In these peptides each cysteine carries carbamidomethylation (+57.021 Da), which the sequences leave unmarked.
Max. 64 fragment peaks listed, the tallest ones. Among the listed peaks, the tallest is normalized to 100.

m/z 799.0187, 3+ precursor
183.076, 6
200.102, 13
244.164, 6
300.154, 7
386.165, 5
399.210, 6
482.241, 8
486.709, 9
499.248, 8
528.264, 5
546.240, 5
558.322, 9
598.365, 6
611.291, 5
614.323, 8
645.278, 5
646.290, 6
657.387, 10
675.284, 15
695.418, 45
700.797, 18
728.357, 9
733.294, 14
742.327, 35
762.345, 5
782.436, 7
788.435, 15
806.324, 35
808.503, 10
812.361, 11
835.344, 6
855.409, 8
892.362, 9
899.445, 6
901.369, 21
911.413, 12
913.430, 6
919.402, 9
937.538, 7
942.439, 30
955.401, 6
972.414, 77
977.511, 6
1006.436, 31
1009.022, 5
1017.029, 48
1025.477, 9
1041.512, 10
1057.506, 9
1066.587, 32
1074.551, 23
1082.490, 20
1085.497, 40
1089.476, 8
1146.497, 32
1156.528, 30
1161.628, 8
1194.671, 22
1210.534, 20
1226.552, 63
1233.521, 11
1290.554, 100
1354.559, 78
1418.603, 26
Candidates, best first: {"AQADLIDWQGSGM(ox)SIMEM(ox)SHR": 0.99}
Modified residues: oxidation on M13 and oxidation on M18 | Formula: C98H155N29O35S3 | Theoretical neutral mass: 2394.0403 Da | Mass error: -2.5 ppm | Share of listed intensity explained: 44% | Bonds covered: 12 of 20 | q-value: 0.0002
Explained peaks: {"b2-NH3": 183.08, "b2": 200.10, "internal ADL": 300.15, "b4": 386.17, "y3": 399.21, "b5": 499.25, "y4": 546.24, "y5-CH4SO": 611.29, "y5": 675.28, "y13-NH3++": 733.29, "y6-CH4SO": 742.33, "y6": 806.32, "y7-CH4SO": 855.41, "y15++": 892.36, "b8": 913.43, "y7": 919.40, "y8-CH4SO": 942.44, "y8": 1006.44, "b9": 1041.51, "y19-H2O++": 1089.48, "y10-CH4SO": 1146.50, "y11-CH4SO": 1233.52, "y12-CH4SO": 1290.55, "y12": 1354.56, "y13-CH4SO": 1418.60}

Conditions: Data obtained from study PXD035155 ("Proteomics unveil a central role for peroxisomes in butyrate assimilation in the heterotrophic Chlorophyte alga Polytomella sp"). The sample originates from Polytomella sp. SAG 198.80. Digestion of the proteins employed trypsin. The peptides were measured on Q Exactive HF.